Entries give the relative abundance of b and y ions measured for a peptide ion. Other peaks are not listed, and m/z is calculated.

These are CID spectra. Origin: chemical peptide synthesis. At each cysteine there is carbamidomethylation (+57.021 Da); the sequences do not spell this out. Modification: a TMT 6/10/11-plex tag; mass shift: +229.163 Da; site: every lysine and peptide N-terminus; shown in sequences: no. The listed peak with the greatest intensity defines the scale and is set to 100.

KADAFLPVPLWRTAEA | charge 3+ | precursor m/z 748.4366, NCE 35
• (552.84,100) b(6)^2
• (943.50,89) y(8)
• (1139.62,88) y(10)
• (387.25,75) b(3)^2
• (496.30,64) b(5)^2
• (650.91,63) b(8)^2
• (601.37,38) b(7)^2
• (1104.68,27) b(6)
• (422.77,23) b(4)^2
• (472.25,17) y(8)^2
• (733.36,15) y(6)
• (991.60,15) b(5)
• (1470.81,12) y(13)
• (1042.57,10) y(9)
• (846.45,6) y(7)
• (658.47,5) b(2)
• (1252.70,5) y(11)
• (1300.80,5) b(8)
• (570.31,4) y(10)^2
• (699.43,4) b(9)^2
• (547.28,3) y(5)
• (700.39,3) y(12)^2
• (755.97,3) b(10)^2
• (773.49,3) b(3)
• (844.53,3) b(4)
• (927.06,3) b(12)^2
• (294.22,2) b(1)^2
• (329.74,2) b(2)^2
• (587.43,2) b(1)
• (735.91,2) y(13)^2
• (849.01,2) b(11)^2
• (1013.11,2) b(14)^2
• (1077.63,2) b(15)^2
• (1399.77,2) y(12)
• (521.79,1) y(9)^2
• (793.42,1) y(14)^2
• (977.59,1) b(13)^2

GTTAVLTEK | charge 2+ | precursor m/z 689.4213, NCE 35
• (376.28,100) y(1)
• (659.39,73) b(5)
• (606.37,70) y(3)
• (719.45,70) y(4)
• (560.32,55) b(4)
• (772.48,52) b(6)
• (445.28,45) y(6)^2
• (1002.57,45) b(8)
• (818.52,36) y(5)
• (489.29,30) b(3)
• (505.32,30) y(2)
• (889.56,27) y(6)
• (873.52,24) b(7)
• (360.23,15) y(4)^2
• (388.24,15) b(2)
• (990.60,12) y(7)
• (1091.65,12) y(8)
• (287.19,9) b(1)
• (546.33,3) y(8)^2

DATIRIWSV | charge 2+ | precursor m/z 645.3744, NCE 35
• (586.83,100) b(8)^2
• (393.74,69) b(5)^2
• (945.55,66) y(8)
• (543.32,52) b(7)^2
• (345.20,46) b(1)
• (630.37,32) b(4)
• (517.28,23) b(3)
• (450.28,14) b(6)^2
• (874.51,14) y(7)
• (899.55,12) b(6)
• (773.47,10) y(6)
• (416.23,9) b(2)
• (660.38,9) y(5)
• (786.47,7) b(5)
• (391.20,5) y(3)
• (473.28,5) y(8)^2
• (1085.63,5) b(7)
• (205.12,4) y(2)
• (387.24,2) y(6)^2
• (437.76,2) y(7)^2
• (1172.66,1) b(8)

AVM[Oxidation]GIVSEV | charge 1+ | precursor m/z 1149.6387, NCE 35
• (1032.56,100) b(8)
• (816.49,97) b(6)
• (717.42,74) b(5)
• (903.52,44) b(7)
• (400.28,17) b(2)
• (604.33,16) b(4)
• (547.31,14) b(3)
• (750.37,3) y(7)
• (849.44,3) y(8)

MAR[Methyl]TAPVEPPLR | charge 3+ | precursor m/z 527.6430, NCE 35
• (482.31,100) y(4)
• (550.31,87) b(8)^2
• (703.91,71) b(11)^2
• (432.25,51) b(2)
• (598.84,44) b(9)^2
• (611.35,44) y(5)
• (490.28,29) y(9)^2
• (361.21,28) b(1)
• (485.79,26) b(7)^2
• (703.41,24) b(4)
• (647.36,21) b(10)^2
• (807.47,21) y(7)
• (175.12,17) y(1)
• (602.36,14) b(3)
• (301.69,13) b(3)^2
• (404.24,12) y(7)^2
• (439.76,12) y(8)^2
• (387.73,10) b(5)^2
• (1099.61,10) b(8)
• (306.18,9) y(5)^2
• (288.20,7) y(2)
• (352.21,7) b(4)^2
• (575.34,7) y(10)^2
• (710.42,7) y(6)
• (385.26,6) y(3)
• (436.25,6) b(6)^2
• (774.45,6) b(5)
• (878.51,6) y(8)
• (241.66,5) y(4)^2
• (355.71,4) y(6)^2
• (979.56,4) y(9)
• (970.57,3) b(7)
• (871.50,1) b(6)

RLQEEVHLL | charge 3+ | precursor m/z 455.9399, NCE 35
• (561.32,100) b(7)^2
• (492.79,23) b(6)^2
• (443.25,10) b(5)^2
• (617.86,9) b(8)^2
• (245.19,7) y(2)
• (627.41,6) b(3)
• (984.57,2) b(6)
• (378.73,1) b(4)^2
• (481.31,1) y(4)

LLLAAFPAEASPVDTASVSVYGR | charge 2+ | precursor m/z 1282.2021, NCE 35
• (1705.84,100) y(17)
• (711.50,69) b(5)
• (858.57,66) b(6)
• (640.46,51) b(4)
• (939.49,44) y(9)
• (1250.64,37) y(12)
• (569.42,32) b(3)
• (1852.91,22) y(18)
• (456.34,21) b(2)
• (1408.71,20) y(14)
• (1923.94,15) y(19)
• (1994.98,12) y(20)
• (1155.70,11) b(9)
• (1313.77,11) b(11)
• (1337.67,10) y(13)
• (1624.91,8) b(14)
• (1226.73,7) b(10)
• (581.30,6) y(5)
• (1054.52,6) y(10)
• (1608.79,6) y(16)
• (767.40,4) y(7)
• (1026.65,4) b(8)
• (1537.75,4) y(15)
• (838.44,3) y(8)
• (680.37,2) y(6)
• (1410.82,2) b(12)
• (1509.89,2) b(13)
• (1983.10,2) b(18)
• (395.20,1) y(3)
• (926.96,1) y(18)^2
• (955.62,1) b(7)
• (1797.00,1) b(16)

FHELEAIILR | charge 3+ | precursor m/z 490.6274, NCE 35
• (322.17,100) b(3)^2
• (378.72,94) b(4)^2
• (478.76,92) b(6)^2
• (443.24,84) b(5)^2
• (514.30,76) b(2)
• (714.45,69) y(6)
• (585.41,68) y(5)
• (401.29,41) y(3)
• (643.34,29) b(3)
• (535.30,17) b(7)^2
• (257.65,16) b(2)^2
• (827.53,16) y(7)
• (288.20,11) y(2)
• (377.24,10) b(1)
• (591.84,6) b(8)^2
• (175.12,5) y(1)
• (414.27,5) y(7)^2
• (956.50,5) b(6)
• (756.42,4) b(4)
• (201.15,2) y(3)^2
• (547.32,1) y(9)^2
• (648.38,1) b(9)^2
• (885.47,1) b(5)

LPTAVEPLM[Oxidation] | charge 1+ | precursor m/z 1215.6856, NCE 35
• (840.50,100) b(6)
• (711.46,31) b(5)
• (1050.64,31) b(8)
• (873.44,21) y(8)
• (612.39,13) b(4)
• (541.35,4) b(3)
• (937.56,4) b(7)
• (376.19,3) y(3)
• (343.25,2) b(1)

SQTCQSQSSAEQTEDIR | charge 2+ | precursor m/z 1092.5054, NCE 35
• (1896.81,100) b(15)
• (1049.49,43) b(7)
• (1423.63,39) b(11)
• (1136.52,32) b(8)
• (1135.52,30) y(10)
• (834.40,29) b(5)
• (1350.61,29) y(12)
• (761.38,23) y(6)
• (1048.49,23) y(9)
• (1294.59,19) b(10)
• (921.43,18) b(6)
• (890.42,16) y(7)
• (961.46,16) y(8)
• (1551.69,16) b(12)
• (1223.55,15) b(9)
• (706.34,13) b(4)
• (1739.75,13) y(15)
• (445.26,12) b(2)
• (1638.70,12) y(14)
• (546.31,10) b(3)
• (1781.78,10) b(14)
• (633.32,9) y(5)
• (1263.58,8) y(11)
• (403.23,7) y(3)
• (1478.67,7) y(13)
• (1652.74,5) b(13)
• (1867.81,4) y(16)
• (317.20,3) b(1)
• (532.27,3) y(4)

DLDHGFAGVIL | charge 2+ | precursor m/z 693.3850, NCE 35
• (571.30,100) b(9)^2
• (627.84,63) b(10)^2
• (521.76,58) b(8)^2
• (493.25,12) b(7)^2
• (458.28,6) b(2)
• (914.46,4) b(6)
• (384.20,3) b(5)^2
• (573.31,3) b(3)
• (710.37,3) b(4)
• (619.38,2) y(6)
• (767.39,2) b(5)
• (985.49,2) b(7)
• (1141.58,2) b(9)
• (813.46,1) y(8)

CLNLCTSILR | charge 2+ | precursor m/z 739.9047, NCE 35
• (730.41,100) b(4)
• (1089.61,80) y(9)
• (617.33,76) b(3)
• (976.52,70) y(8)
• (390.20,60) b(1)
• (862.48,46) y(7)
• (1304.69,46) b(9)
• (890.44,44) b(5)
• (1078.52,42) b(7)
• (1191.61,36) b(8)
• (589.37,34) y(5)
• (503.28,30) b(2)
• (749.40,26) y(6)
• (991.49,24) b(6)
• (488.32,12) y(4)
• (401.29,6) y(3)
• (288.20,4) y(2)
• (545.31,2) y(9)^2

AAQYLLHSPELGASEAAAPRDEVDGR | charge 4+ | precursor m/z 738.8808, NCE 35
• (920.45,100) y(18)^2
• (907.79,78) b(24)^3
• (557.32,46) b(8)^2
• (963.96,42) y(19)^2
• (889.53,30) b(6)
• (513.80,21) b(7)^2
• (722.34,16) y(14)^2
• (776.45,15) b(5)
• (688.66,14) y(20)^3
• (232.14,13) y(2)
• (663.37,12) b(4)
• (726.91,12) b(11)^2
• (1032.49,12) y(20)^2
• (750.86,9) y(15)^2
• (500.30,8) b(3)
• (543.27,8) y(10)^2
• (578.79,8) y(11)^2
• (807.40,8) y(16)^2
• (793.41,6) b(21)^3
• (926.80,5) b(25)^3
• (670.36,4) b(10)^2
• (686.83,4) y(13)^2
• (871.92,4) y(17)^2
• (575.28,3) y(5)
• (613.97,3) y(18)^3
• (755.42,3) b(12)^2
• (836.43,3) b(22)^3
• (884.77,3) y(25)^3
• (898.97,3) b(15)^2
• (934.49,3) b(16)^2
• (970.01,3) b(17)^2
• (1005.53,3) b(18)^2
• (1026.59,3) b(7)
• (1089.03,3) y(21)^2
• (643.31,2) y(12)^2
• (690.31,2) y(6)
• (790.94,2) b(13)^2
• (846.41,2) y(7)
• (869.45,2) b(23)^3
• (1113.63,2) b(8)
• (446.24,1) y(4)
• (472.23,1) y(8)^2
• (605.84,1) b(9)^2
• (818.41,1) y(23)^3
• (834.45,1) b(14)^2